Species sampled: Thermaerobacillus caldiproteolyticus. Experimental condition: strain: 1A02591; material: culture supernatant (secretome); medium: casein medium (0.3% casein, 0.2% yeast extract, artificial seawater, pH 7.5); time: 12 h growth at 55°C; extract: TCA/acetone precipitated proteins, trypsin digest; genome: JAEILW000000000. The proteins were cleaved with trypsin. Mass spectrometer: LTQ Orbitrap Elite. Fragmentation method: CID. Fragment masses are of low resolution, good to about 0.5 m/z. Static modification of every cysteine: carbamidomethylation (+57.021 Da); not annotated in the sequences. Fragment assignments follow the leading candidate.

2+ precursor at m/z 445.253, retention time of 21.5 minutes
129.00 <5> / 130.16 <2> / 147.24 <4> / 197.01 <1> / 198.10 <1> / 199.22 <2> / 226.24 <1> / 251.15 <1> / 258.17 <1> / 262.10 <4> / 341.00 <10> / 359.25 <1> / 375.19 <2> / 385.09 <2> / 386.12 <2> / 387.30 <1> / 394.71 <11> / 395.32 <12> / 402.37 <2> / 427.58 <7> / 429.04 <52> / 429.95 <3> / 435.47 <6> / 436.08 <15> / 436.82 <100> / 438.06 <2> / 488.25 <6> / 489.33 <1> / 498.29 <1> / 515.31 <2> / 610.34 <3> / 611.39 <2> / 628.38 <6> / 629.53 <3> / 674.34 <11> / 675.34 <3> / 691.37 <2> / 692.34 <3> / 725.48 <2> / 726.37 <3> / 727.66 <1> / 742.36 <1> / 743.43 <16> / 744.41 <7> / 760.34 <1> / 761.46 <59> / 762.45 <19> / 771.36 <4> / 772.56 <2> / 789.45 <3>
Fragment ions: y1 +K at 147.24; y2 +D at 262.10; y4 +IL at 488.25; y6 +GE at 674.34; y7 +S at 761.46; b6 at 628.38; b7 +D at 743.43; b6-H2O at 610.34; b7-NH3 at 726.37; p-H2O^2+ at 436.08; y4 iso1 at 489.33; b6 iso1 at 629.53; y6 iso1 at 675.34; y7 iso1 at 762.45
Assignment: KSGEILDK
Confidence in the match: very high, 99%
Next best: none
Modifications: none
Molecular formula: C38H68N10O14
Bond coverage: 5 of 7
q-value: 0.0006
Source protein: Large ribosomal subunit protein uL24 (rplX, A0A7V9Z9W8)
Protein positions: 96-103
Organism: Thermaerobacillus caldiproteolyticus
Precursor neutral mass: 888.491 Da